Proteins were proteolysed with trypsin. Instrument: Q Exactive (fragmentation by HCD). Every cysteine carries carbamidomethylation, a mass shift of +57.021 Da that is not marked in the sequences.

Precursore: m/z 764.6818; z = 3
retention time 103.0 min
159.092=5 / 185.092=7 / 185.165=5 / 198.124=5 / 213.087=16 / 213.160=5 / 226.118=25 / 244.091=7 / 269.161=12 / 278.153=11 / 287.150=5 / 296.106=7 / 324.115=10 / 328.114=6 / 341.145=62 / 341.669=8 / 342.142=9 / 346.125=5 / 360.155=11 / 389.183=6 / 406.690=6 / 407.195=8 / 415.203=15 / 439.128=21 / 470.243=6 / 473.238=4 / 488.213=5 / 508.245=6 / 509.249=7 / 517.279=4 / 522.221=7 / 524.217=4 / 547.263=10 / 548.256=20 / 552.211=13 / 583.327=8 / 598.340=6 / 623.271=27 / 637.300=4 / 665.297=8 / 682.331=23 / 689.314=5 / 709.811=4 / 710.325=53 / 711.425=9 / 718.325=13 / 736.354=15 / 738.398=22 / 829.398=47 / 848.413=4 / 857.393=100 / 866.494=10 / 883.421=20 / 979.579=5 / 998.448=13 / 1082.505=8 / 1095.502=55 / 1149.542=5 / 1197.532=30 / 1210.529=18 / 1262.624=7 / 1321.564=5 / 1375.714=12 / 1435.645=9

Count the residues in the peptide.
Residues: 18.

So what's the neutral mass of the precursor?
The value is 2291.024 Da, the product of (m/z − 1.00728) and 3.

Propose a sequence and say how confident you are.
FRENYFPQDPDFITDEMK
Certainty: secure, 99%
Close rivals: n/a

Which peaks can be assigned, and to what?
internal DP-CO 185.092; internal PQ-CO 198.124; internal DP 213.087; internal PQ 226.118; internal EN 244.091; y2 278.153; b2-NH3 287.150; internal DPD 328.114; internal PQD 341.145; internal TDE 346.125; internal PDF 360.155; y3-H2O 389.183; y3 407.195; internal PDFI 473.238; internal FPQD 488.213; y4 522.221; b4 547.263; y9^2 548.256; y5 623.271; a5 682.331; internal PDFITD 689.314; y12-NH3^2 709.811; b5 710.325; y12^2 718.325; y6 736.354; a6 829.398; b6 857.393; y7 883.421; y8 998.448; b8 1082.505; y9 1095.502; b9 1197.532; y10 1210.529; y11-NH3 1321.564; y12 1435.645

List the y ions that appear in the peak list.
y2, y3, y4, y5, y6, y7, y8, y9, y10 and y12.

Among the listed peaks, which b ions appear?
b4, b5, b6, b8 and b9.

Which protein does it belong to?
Uncharacterized protein (NEMVEDRAFT_v1g70038, A7S7J2), residues 28 to 45.

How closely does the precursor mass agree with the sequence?
Expected m/z 764.6808; deviation +1.3 ppm.